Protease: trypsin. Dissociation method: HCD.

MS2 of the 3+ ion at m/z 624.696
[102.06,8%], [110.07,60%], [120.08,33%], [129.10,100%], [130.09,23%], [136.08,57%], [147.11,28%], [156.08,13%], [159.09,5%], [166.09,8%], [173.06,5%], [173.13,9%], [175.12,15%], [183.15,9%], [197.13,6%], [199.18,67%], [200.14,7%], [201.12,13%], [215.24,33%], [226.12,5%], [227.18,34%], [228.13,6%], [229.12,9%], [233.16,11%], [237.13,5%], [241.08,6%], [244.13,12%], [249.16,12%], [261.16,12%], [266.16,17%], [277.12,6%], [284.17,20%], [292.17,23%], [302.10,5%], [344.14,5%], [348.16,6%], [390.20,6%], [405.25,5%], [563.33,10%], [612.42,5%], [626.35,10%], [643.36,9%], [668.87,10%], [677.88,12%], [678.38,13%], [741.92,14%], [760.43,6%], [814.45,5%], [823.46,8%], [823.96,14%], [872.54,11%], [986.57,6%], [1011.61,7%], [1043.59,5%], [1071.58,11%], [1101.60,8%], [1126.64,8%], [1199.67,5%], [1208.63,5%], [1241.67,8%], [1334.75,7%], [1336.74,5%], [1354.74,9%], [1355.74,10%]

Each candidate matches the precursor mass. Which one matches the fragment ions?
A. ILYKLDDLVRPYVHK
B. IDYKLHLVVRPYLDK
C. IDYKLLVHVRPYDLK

Option A, ILYKLDDLVRPYVHK. Matched b and y ions stand at 11 for A, 2 for B and 3 for C.

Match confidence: confident
Peaks accounted for: {"immonium H": 110.07, "y1-H2O": 129.10, "y1-NH3": 130.09, "immonium Y": 136.08, "y1": 147.11, "a2": 199.18, "int LD-CO": 201.12, "b2": 227.18, "int LD": 229.12, "int VH": 237.13, "y2-H2O": 266.16, "y2": 284.17, "int YK": 292.17, "int LDD": 344.14, "int LYK": 405.25, "y5": 643.36, "y11-H2O^2": 668.87, "y11^2": 677.88, "y11^2 iso1": 678.38, "y12^2": 741.92, "y13-H2O^2": 814.45, "y13^2": 823.46, "y13^2 iso1": 823.96, "y8": 1011.61, "y9": 1126.64, "y10": 1241.67, "y11-H2O": 1336.74, "y11": 1354.74, "y11 iso1": 1355.74}